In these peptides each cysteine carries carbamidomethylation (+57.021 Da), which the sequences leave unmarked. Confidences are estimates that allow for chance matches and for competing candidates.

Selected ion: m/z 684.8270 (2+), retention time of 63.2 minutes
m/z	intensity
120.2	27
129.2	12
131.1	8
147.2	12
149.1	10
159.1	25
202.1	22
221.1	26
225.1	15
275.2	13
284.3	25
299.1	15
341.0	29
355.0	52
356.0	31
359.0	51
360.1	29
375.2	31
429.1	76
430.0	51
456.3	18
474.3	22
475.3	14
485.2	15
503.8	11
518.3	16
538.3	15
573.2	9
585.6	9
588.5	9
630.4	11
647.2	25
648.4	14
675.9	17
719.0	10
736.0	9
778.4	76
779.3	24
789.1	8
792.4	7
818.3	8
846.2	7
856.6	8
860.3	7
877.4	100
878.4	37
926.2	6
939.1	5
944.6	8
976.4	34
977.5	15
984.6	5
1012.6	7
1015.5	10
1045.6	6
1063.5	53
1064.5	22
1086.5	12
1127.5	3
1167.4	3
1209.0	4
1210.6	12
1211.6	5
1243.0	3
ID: SAFSVVMEENQK
Confidence: 0.99
Share of listed intensity explained: 48%
Backbone bonds with an ion: 9 of 11
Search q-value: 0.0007
Source protein: Cation-dependent mannose-6-phosphate receptor (m6pr, Q6P032)
Taxon: Danio rerio
Precursor neutral mass: 1367.639 Da
Order not fixed by the main ion series: S1-A2, E9-N10
What each peak is: 120.2 [immonium F] | 131.1 [a2] | 147.2 [y1] | 159.1 [b2] | 275.2 [y2] | 375.2 [b4-H2O] | 474.3 [b5-H2O] | 518.3 [y4] | 630.4 [y5-NH3] | 647.2 [y5] | 648.4 [y5 M+1] | 675.9 [prec-H2O++] | 778.4 [y6] | 779.3 [y6 M+1] | 860.3 [y7-NH3] | 877.4 [y7] | 878.4 [y7 M+1] | 976.4 [y8] | 977.5 [y8 M+1] | 1045.6 [y9-H2O] | 1063.5 [y9] | 1064.5 [y9 M+1] | 1210.6 [y10] | 1211.6 [y10 M+1]

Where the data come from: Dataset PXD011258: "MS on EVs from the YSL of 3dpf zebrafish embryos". Sample source (organism): Danio rerio. Sample details: material: extracellular vesicles. enzyme=trypsin. Instrument: LTQ Orbitrap, HCD. Low-resolution MS/MS; allow 0.5 m/z on fragment masses.